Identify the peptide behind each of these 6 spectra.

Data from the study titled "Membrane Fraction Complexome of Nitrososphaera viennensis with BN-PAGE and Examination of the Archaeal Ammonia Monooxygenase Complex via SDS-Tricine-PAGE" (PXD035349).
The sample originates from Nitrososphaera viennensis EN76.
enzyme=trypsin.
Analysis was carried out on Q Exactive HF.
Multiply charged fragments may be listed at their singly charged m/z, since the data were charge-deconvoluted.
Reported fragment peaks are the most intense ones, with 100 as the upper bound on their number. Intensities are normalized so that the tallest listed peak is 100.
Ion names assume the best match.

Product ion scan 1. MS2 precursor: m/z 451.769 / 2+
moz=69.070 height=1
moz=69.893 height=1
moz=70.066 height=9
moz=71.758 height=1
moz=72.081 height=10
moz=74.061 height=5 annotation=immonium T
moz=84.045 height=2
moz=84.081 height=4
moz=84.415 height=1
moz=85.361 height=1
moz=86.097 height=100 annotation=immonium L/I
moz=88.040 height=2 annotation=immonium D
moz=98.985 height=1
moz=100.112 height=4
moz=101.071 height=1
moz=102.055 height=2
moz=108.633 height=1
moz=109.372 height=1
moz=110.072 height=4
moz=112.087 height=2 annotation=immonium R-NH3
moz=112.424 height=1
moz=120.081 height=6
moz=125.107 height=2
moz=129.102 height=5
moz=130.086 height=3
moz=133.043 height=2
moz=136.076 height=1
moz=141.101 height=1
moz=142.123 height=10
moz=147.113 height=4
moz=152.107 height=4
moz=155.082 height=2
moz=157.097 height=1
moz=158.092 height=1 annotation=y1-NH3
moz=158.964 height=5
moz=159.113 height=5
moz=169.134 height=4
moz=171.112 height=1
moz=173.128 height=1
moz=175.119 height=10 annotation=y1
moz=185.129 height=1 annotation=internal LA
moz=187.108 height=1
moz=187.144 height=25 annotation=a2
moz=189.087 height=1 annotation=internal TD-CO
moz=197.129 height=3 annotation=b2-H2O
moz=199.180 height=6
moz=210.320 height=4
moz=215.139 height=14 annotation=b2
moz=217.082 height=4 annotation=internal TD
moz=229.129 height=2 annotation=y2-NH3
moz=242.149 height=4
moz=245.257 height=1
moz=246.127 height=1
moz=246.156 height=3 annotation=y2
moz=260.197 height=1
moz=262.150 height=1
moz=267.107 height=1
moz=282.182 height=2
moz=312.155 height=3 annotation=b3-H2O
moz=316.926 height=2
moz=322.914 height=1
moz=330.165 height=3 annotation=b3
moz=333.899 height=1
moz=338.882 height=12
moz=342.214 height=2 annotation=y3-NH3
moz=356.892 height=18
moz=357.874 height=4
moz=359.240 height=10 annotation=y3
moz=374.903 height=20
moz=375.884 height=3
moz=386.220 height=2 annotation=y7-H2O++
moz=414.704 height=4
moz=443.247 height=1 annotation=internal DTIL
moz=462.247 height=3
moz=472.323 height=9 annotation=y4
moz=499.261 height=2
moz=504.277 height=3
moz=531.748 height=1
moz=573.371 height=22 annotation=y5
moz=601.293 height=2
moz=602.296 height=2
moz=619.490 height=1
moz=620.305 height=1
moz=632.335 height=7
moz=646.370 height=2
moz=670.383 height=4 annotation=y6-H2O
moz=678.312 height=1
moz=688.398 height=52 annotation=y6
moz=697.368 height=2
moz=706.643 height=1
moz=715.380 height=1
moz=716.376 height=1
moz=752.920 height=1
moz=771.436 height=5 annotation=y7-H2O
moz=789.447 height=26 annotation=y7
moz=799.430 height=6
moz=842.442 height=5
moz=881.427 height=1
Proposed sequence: LTDTILAR (0.99)

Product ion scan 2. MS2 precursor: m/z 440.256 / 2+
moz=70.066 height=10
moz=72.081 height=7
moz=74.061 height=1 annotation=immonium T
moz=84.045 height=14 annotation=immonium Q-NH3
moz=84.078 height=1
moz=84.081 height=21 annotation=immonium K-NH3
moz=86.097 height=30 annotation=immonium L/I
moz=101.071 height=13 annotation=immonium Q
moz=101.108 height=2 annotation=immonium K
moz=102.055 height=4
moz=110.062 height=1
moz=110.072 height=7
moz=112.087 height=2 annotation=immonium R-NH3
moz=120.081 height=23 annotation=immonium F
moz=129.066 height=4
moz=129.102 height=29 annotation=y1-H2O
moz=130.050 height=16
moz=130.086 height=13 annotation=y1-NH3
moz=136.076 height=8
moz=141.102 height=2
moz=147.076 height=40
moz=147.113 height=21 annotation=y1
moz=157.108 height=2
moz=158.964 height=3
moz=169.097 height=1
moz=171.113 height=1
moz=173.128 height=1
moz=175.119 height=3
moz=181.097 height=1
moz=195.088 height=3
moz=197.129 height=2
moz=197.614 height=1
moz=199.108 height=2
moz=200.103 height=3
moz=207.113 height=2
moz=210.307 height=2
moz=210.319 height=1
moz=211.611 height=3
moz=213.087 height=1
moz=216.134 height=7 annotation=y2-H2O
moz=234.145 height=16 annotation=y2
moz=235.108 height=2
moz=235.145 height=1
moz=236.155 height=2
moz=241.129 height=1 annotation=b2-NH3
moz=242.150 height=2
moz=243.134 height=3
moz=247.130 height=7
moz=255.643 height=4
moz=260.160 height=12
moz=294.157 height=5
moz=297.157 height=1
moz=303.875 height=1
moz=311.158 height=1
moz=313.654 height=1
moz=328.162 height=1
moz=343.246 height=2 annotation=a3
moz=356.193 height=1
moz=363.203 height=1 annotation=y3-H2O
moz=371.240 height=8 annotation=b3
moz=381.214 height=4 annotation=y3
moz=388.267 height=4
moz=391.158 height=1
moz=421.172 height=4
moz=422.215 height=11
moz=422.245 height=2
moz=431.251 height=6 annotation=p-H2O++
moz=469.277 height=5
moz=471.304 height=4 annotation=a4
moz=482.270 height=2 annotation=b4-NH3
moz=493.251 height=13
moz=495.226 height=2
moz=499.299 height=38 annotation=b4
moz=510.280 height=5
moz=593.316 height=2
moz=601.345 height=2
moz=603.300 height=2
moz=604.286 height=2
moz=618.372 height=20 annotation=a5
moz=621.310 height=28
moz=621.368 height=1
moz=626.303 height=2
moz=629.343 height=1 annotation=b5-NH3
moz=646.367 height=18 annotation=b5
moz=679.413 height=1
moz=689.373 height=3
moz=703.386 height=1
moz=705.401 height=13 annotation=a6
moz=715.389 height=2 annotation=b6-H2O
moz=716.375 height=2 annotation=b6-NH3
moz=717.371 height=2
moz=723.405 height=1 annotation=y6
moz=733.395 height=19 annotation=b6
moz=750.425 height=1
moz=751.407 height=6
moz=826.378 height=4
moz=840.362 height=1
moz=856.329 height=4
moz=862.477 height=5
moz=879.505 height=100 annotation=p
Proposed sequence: RTLQFSK (0.99)

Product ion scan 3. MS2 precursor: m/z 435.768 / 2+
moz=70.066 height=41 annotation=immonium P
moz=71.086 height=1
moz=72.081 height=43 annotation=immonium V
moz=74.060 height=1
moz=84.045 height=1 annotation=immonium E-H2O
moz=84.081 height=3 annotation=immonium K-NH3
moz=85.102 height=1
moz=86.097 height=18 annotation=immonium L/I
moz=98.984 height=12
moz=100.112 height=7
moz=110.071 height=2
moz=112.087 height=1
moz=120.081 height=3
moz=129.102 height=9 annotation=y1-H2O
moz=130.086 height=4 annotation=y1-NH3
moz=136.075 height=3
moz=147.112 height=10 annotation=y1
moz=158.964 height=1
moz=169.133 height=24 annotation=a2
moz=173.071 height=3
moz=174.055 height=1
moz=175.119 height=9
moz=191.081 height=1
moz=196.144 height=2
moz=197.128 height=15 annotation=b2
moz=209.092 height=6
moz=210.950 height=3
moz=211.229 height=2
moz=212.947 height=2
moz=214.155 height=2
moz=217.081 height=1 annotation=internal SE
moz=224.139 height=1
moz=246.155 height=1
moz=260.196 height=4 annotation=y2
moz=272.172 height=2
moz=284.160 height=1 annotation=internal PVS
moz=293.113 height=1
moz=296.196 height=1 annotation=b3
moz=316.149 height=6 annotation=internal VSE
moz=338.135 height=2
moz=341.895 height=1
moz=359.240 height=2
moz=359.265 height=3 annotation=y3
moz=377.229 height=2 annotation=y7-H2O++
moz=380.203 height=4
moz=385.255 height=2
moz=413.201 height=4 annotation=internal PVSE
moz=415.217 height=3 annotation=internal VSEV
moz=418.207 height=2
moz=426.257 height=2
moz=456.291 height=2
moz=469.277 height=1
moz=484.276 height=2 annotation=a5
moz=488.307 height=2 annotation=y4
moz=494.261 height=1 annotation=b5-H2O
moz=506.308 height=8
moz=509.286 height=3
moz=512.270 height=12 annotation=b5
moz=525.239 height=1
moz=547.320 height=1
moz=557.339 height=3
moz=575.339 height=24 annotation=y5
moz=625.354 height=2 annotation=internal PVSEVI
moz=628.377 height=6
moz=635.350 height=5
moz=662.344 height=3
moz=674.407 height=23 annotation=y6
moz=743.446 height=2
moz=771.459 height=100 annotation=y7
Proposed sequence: VPVSEVIK (0.99)

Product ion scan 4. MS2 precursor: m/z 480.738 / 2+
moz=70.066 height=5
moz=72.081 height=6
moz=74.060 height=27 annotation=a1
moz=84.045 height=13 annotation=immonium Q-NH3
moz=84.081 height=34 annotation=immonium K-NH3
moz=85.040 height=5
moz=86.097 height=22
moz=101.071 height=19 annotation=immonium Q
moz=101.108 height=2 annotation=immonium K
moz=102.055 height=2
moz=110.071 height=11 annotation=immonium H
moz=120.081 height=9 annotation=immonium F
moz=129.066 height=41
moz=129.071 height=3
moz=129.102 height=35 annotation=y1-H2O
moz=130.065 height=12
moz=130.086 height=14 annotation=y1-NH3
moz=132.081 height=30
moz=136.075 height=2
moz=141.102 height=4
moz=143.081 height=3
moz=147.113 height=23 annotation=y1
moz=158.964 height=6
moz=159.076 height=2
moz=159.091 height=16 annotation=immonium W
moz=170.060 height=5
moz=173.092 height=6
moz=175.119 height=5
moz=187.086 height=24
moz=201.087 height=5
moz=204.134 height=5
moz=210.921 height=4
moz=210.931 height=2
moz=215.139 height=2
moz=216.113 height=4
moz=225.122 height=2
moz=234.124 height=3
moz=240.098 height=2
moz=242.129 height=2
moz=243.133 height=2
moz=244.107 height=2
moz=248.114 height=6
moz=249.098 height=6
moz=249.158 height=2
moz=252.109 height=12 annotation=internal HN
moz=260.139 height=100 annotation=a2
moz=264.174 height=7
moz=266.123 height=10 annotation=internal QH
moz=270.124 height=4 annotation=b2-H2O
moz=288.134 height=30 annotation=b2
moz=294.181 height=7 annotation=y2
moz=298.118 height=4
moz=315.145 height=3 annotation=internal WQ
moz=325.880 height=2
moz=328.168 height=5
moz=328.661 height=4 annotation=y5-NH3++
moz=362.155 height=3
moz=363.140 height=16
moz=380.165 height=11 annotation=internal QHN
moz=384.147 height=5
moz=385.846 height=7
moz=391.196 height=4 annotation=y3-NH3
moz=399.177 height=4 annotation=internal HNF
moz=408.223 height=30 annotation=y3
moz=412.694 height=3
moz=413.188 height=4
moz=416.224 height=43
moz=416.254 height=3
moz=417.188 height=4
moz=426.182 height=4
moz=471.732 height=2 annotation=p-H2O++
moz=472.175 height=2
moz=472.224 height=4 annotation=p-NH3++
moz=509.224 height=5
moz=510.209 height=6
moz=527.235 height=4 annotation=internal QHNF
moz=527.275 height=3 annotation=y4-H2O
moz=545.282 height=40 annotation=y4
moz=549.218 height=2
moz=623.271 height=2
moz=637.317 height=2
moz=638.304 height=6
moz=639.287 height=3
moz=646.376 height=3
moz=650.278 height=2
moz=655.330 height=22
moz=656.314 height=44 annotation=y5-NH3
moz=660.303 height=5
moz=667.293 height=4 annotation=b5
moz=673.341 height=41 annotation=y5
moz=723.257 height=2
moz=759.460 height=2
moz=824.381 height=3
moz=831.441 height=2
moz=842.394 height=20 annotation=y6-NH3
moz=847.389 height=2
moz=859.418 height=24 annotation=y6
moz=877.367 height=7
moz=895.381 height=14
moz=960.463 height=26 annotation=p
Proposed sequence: TWQHNFK (0.99)

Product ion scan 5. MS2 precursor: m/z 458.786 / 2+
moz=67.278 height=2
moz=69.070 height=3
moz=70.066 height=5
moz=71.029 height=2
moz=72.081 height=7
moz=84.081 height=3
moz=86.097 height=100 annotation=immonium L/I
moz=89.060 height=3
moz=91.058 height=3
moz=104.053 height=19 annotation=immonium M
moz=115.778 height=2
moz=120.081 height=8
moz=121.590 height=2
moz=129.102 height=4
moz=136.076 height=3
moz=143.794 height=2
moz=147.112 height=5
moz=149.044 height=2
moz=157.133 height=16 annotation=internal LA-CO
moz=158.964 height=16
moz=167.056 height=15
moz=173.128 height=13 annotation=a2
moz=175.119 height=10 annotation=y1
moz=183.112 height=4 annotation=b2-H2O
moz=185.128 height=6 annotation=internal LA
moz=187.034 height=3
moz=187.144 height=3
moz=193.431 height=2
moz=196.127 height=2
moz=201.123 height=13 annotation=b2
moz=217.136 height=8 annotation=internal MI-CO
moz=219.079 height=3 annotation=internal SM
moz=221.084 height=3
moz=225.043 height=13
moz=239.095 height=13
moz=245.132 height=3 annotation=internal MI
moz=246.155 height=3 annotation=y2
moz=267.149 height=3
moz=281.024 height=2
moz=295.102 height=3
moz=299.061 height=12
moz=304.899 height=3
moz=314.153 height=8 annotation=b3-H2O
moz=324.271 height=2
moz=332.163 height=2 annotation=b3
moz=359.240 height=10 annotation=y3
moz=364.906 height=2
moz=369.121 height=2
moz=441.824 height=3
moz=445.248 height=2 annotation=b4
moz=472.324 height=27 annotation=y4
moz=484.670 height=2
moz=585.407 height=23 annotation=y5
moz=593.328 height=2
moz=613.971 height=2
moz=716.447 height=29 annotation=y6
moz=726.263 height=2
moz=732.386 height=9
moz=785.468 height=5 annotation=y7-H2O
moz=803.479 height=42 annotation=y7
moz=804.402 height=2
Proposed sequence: ISMILLAR (0.99)

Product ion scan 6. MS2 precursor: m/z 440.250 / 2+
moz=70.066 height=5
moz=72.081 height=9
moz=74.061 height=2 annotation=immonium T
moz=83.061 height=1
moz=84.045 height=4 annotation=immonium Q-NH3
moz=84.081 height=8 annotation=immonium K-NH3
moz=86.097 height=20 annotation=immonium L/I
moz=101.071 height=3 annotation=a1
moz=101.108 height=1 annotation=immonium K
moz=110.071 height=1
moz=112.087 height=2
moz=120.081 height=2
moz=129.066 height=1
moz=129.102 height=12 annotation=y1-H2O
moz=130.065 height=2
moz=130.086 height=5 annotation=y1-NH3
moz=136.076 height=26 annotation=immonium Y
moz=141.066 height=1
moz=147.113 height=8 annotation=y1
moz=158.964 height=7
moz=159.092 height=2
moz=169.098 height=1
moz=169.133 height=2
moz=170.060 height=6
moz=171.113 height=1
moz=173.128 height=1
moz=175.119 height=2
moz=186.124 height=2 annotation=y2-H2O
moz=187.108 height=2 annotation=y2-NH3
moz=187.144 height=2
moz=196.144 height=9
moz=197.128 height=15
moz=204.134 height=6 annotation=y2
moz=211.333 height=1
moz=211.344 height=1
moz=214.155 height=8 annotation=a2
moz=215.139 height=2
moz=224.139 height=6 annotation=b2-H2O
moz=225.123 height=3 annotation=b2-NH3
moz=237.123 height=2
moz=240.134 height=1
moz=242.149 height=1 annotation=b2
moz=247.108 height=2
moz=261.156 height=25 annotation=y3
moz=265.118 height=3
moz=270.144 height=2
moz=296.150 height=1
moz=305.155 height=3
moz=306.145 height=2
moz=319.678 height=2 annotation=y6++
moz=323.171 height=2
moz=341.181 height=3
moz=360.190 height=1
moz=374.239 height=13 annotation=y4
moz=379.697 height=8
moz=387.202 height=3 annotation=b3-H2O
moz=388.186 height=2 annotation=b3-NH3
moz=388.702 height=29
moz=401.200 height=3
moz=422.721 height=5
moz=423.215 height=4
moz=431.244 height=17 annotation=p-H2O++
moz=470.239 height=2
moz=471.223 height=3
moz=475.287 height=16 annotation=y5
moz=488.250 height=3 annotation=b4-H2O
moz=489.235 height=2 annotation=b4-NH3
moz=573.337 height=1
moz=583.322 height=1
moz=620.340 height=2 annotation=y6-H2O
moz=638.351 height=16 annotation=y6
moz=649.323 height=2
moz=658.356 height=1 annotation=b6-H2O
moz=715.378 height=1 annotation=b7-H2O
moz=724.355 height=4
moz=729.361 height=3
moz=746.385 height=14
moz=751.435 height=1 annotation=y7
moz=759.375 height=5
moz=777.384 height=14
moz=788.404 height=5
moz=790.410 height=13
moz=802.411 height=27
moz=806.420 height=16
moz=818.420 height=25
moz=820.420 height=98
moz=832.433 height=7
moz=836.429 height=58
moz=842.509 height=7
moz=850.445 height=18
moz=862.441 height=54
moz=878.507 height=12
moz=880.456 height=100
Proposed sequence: QLYTIGGK (0.99)